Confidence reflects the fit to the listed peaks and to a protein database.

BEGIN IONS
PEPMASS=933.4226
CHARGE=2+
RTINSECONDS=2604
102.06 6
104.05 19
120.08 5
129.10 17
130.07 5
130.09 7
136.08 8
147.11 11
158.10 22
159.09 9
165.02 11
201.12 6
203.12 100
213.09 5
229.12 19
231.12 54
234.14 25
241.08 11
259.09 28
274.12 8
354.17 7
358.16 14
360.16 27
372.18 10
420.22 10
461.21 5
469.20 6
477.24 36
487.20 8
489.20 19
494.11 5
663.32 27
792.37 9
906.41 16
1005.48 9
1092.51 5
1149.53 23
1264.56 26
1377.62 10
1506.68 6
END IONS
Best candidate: MVEELDGSVNEWGWSK, 99%
Modifications: none | Error: +0.3 ppm | Backbone bonds with an ion: 14 of 15 | From protein: phosphopyruvate hydratase (PCOR1329_LOCUS6598, A0ABN9PW94) | Measured neutral mass: 1864.831 Da | Residues whose order the peaks leave open: M1-V2
Fragment annotation: 147.11 (y1+); 234.14 (y2+); 420.22 (y3+); 477.24 (y4+); 663.32 (y5+); 792.37 (y6+); 906.41 (y7+); 1005.48 (y8+); 1092.51 (y9+); 1149.53 (y10+); 1264.56 (y11+); 1506.68 (y13+); 231.12 (b2+); 360.16 (b3+); 489.20 (b4+); 129.10 (y1-H2O+); 130.09 (y1-NH3+); 203.12 (a2+); 461.21 (a4+); 201.12 (internal VE-CO); 229.12 (internal VE); 241.08 (internal EE-H2O); 259.09 (internal EE); 274.12 (internal WS); 354.17 (internal EEL-H2O); 358.16 (internal VEE); 372.18 (internal EEL); 487.20 (internal EELD); 102.06 (imm E); 104.05 (imm M); 159.09 (imm W)

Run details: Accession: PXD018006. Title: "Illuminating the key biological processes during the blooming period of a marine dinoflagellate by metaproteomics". The sample under study is from Prorocentrum donghaiense. Sample conditions: material: cells (field phytoplankton); setting: coastal sea, dinoflagellate bloom area; extract: tryptic peptides, high-pH reversed-phase fraction. The proteins were cleaved with trypsin. Spectra were recorded on Q Exactive HF using HCD fragmentation.